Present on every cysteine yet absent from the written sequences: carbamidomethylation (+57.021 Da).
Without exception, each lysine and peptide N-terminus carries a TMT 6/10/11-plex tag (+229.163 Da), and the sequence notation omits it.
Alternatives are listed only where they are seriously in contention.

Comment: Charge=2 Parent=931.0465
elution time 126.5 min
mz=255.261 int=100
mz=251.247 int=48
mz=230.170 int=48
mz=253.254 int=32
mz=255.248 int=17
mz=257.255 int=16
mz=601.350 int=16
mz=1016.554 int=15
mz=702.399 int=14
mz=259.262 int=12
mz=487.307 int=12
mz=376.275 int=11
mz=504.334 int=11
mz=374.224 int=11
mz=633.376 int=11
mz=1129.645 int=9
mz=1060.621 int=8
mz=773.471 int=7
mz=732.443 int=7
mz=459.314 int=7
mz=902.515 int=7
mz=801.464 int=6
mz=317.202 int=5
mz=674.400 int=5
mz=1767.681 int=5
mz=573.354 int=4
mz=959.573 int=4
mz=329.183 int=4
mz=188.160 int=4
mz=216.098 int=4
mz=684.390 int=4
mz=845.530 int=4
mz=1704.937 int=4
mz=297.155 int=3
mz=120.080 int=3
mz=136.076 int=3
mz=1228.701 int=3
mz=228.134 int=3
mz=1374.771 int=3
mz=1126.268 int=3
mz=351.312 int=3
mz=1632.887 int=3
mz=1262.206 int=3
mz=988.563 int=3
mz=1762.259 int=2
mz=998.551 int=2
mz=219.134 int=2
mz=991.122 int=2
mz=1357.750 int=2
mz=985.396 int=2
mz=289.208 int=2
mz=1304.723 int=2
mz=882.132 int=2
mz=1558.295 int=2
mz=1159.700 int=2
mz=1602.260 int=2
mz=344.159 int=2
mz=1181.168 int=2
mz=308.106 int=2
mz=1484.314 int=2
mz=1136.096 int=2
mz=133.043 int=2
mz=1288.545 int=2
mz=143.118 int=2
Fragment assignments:
  376.275 y1
  504.334 y2
  633.376 y3
  732.443 y4
  845.530 y5
  959.573 y6
  1060.621 y7
  1159.700 y8
  1374.771 y10
  317.202 b1
  374.224 b2
  487.307 b3
  601.350 b4
  702.399 b5
  801.464 b6
  902.515 b7
  1016.554 b8
  1129.645 b9
  1228.701 b10
  1357.750 b11
  684.390 b5-H2O
  998.551 b8-H2O
  289.208 a1
  459.314 a3
  573.354 a4
  674.400 a5
  773.471 a6
  988.563 a8
  329.183 INT internal
  230.170 whole tag
Best candidate: SGINTVTNLVEQK (prob. 0.99)
Monoisotopic mass: 1860.0722 Da
Mass error: +3.3 ppm
Bonds covered: 12 of 12
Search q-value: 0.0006
Protein: 60S ribosomal protein L7a (MGAL_10B087486, A0A8B6FKT0)
Position in protein: 138-150
Taxon: Mytilus galloprovincialis

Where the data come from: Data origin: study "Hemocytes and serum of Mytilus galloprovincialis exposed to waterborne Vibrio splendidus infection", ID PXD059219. Sample source (organism): Mytilus galloprovincialis. Sample details: run type: fraction series; material: hemocytes; tmt mix: 5 control and 5 Vibrio splendidus infected pools; fraction: high pH fraction 5. Protein digestion was performed with trypsin. Acquired on LTQ Orbitrap Elite.